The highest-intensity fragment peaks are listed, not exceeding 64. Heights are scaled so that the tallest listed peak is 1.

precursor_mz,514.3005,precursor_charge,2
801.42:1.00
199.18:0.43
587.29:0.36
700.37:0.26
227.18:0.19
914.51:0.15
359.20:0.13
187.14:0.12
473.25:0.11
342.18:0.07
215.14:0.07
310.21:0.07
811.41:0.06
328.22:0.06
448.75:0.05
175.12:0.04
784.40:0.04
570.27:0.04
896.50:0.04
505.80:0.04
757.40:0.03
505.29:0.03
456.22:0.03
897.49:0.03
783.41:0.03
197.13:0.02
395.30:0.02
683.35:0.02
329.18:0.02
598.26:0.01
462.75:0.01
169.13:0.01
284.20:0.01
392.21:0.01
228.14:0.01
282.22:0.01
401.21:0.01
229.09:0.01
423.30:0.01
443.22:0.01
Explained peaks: 175.12: y1 | 359.20: y3 | 473.25: y4 | 587.29: y5 | 700.37: y6 | 801.42: y7 | 401.21: y7++ | 914.51: y8 | 227.18: b2 | 328.22: b3 | 342.18: y3-NH3 | 456.22: y4-NH3 | 570.27: y5-NH3 | 683.35: y6-NH3 | 783.41: y7-H2O | 784.40: y7-NH3 | 392.21: y7-H2O++ | 896.50: y8-H2O | 448.75: y8-H2O++ | 310.21: b3-H2O | 423.30: b4-H2O | 199.18: a2 | 505.29: p-H2O++ | 187.14: internal-LT-CO | 197.13: internal-LT-H2O | 215.14: internal-LT | 228.14: internal-LN | 229.09: internal-NN | 329.18: internal-TLN | 443.22: internal-TLNN | 505.80: p-H2O++ isotope
Best hit: ILTLNNPSR, confident
Modified residues: none; Elemental formula: C44H78N14O14; Intensity explained: 94%; From protein: Ethylmalonyl-CoA decarboxylase (ECHDC1, Q9NTX5); Protein positions: 66-74; Protein's organism: Homo sapiens

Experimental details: Sample origin: Homo sapiens. Fragmentation method: HCD.